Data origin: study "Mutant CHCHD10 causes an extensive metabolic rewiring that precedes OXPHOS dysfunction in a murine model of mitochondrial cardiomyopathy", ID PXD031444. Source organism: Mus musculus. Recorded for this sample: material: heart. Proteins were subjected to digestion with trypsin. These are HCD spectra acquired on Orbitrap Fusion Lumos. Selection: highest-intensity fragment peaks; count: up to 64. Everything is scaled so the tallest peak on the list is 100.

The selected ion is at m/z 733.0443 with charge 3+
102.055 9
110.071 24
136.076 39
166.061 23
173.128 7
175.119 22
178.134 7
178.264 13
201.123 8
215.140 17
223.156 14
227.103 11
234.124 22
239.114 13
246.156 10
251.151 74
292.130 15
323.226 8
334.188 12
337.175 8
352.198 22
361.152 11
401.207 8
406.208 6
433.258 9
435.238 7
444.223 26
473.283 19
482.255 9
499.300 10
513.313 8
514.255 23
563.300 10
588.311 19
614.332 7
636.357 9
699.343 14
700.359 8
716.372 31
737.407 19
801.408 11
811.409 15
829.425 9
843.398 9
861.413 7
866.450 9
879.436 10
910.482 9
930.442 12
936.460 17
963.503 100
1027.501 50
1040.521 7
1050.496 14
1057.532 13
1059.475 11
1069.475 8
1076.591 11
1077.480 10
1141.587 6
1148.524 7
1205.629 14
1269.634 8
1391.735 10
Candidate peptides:
- LHTVYQSVELPETHQM(+15.99)LR [high, 99%]
Modified residues: oxidation on M16
Monoisotopic mass: 2196.0997 Da
Matched intensity: 66%
Backbone bonds with an ion: 13 of 17
Protein match: Short-chain specific acyl-CoA dehydrogenase, mitochondrial (Acads, Q07417)
Species: Mus musculus
Neutral mass: 2196.111 Da
Residues whose order the peaks leave open: L1-H2, V4-Y5, Q6-S7, M16-L17
Fragment assignments:
- imm(E), 102.055
- imm(H), 110.071
- imm(Y), 136.076
- int. TV-CO, 173.128
- y1, 175.119
- int. TV, 201.123
- a2, 223.156
- int. PE, 227.103
- int. HT, 239.114
- b2, 251.151
- int. YQ, 292.130
- b3-H2O, 334.188
- b3, 352.198
- y6^2, 401.207
- b7-H2O^2, 406.208
- b4-H2O, 433.258
- y3, 435.238
- y8-CH4SO^2, 482.255
- y4-CH4SO, 499.300
- y8^2, 514.255
- y4, 563.300
- b5, 614.332
- y5-CH4SO, 636.357
- y5, 700.359
- y6-CH4SO, 737.407
- y6, 801.408
- b7-H2O, 811.409
- b7, 829.425
- y7-CH4SO, 866.450
- b8-H2O, 910.482
- y7, 930.442
- y8-CH4SO, 963.503
- y8, 1027.501
- b9, 1057.532
- y9-CH4SO, 1076.591
- y10-CH4SO, 1205.629
- y10, 1269.634
- y12-CH4SO, 1391.735